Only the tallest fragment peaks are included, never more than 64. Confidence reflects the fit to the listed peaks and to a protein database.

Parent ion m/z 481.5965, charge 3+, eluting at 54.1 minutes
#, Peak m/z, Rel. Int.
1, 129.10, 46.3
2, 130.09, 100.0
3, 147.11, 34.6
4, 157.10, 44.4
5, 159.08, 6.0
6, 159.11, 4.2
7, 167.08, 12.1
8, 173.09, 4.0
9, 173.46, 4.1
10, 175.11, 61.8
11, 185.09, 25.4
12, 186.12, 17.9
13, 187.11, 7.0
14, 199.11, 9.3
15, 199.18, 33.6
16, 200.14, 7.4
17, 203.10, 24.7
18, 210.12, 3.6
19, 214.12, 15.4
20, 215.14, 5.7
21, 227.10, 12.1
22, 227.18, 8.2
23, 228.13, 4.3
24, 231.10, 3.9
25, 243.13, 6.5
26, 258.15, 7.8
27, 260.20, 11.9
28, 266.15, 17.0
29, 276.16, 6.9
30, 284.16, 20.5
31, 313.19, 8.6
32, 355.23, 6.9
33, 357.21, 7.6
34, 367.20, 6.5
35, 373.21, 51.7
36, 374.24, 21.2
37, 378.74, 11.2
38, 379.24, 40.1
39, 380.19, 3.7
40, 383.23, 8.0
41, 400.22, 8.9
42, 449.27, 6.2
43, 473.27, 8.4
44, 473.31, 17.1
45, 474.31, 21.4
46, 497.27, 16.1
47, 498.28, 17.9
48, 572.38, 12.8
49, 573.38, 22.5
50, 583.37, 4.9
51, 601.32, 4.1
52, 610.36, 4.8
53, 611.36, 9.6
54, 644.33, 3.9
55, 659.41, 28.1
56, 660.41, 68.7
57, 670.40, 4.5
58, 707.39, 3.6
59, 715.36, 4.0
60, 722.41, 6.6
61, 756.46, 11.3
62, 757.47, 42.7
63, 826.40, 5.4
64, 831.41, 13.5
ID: LLEAGKTELDPEK (prob. 0.99)
Calculated mass: 1441.7664 Da; Precursor mass error: +0.9 ppm; Matched intensity: 30%; Protein match: ABC transporter, substrate-binding protein, family 5 (oppA3, D5RBV3); Order not fixed by the main ion series: E3-K6, L9-D10
Annotation: 130.09 y1-NH3, 373.21 y3, 129.10 y1-H2O, 147.11 y1, 199.18 a2, 831.41 y7, 227.18 b2, 258.15 y2-H2O, 357.21 b7++, 187.11 y3++, 276.16 y2, 601.32 y5

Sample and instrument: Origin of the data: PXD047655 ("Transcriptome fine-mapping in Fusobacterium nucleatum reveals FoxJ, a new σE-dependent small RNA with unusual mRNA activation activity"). The sample analysed here came from Fusobacterium nucleatum subsp. nucleatum ATCC 23726. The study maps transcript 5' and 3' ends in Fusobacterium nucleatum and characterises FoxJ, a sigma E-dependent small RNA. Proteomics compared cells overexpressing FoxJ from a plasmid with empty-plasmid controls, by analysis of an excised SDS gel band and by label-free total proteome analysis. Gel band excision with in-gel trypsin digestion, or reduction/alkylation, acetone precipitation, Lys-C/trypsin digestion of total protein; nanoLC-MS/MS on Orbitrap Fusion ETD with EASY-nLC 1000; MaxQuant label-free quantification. Sample conditions: strain: ATCC 23726; material: cells; genome: NZ_CP028109.1. Enzyme used for proteolysis: trypsin. Recorded with HCD fragmentation (instrument: Orbitrap Fusion).